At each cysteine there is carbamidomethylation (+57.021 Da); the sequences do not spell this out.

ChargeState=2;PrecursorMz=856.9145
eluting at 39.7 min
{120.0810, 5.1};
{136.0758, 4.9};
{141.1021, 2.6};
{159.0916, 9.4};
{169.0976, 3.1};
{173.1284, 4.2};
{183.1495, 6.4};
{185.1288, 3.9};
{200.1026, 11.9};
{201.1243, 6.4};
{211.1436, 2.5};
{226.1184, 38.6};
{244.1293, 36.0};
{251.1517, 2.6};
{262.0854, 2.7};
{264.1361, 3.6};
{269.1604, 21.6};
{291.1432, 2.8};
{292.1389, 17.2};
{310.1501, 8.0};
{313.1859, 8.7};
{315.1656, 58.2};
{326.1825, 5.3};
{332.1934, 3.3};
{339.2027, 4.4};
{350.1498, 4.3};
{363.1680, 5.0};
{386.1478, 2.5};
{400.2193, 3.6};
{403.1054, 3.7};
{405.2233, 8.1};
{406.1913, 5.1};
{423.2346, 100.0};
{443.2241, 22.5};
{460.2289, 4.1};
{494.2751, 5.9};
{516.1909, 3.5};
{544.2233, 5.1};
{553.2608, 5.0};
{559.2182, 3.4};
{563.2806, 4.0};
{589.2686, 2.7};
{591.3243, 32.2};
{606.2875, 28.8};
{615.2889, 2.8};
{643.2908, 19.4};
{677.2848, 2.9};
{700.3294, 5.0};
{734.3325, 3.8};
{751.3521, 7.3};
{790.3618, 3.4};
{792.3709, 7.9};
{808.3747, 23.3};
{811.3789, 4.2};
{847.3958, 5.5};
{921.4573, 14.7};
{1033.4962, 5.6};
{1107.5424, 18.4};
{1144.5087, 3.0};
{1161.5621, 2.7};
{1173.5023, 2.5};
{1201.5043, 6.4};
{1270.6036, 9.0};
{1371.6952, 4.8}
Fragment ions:
imm. Y: 136.0758
internal PA-CO: 141.1021
imm. W: 159.0916
internal PA: 169.0976
internal IA: 185.1288
internal AQ: 200.1026
b2-H2O: 226.1184
b2: 244.1293
y2-H2O: 251.1517
y2: 269.1604
internal PGH: 292.1389
internal IAQ: 313.1859
b3: 315.1656
y3: 326.1825
internal YW: 350.1498
internal AQY: 363.1680
internal GCPA: 386.1478
y4-H2O: 405.2233
y4: 423.2346
b4: 443.2241
internal PAPGH: 460.2289
y5: 494.2751
y6: 591.3243
b5: 606.2875
y7: 751.3521
b6: 792.3709
y8: 808.3747
y9: 921.4573
y10: 1107.5424
y11: 1270.6036
Peptide candidates:
1) [+43.0058]-SIAQYWLGCPAPGHL - probable
PTMs: carbamylation on the N-terminus; Elemental formula: C78H113N21O21S; Error: +0.2 ppm; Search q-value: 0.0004; Protein: Vitronectin (VTN, P04004); Taxon: Homo sapiens; Precursor neutral mass: 1711.814 Da; Residues the ladder does not order: S1-I2, H14-L15

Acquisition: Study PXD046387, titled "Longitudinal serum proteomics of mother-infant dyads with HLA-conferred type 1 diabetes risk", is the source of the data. The sample was obtained from Homo sapiens. Sample details: material: cord blood serum; clinical group: HLA-conferred type 1 diabetes risk; time: birth. Proteolytic enzyme: trypsin. Mass spectrometer: Q Exactive HF. Fragmentation method: HCD.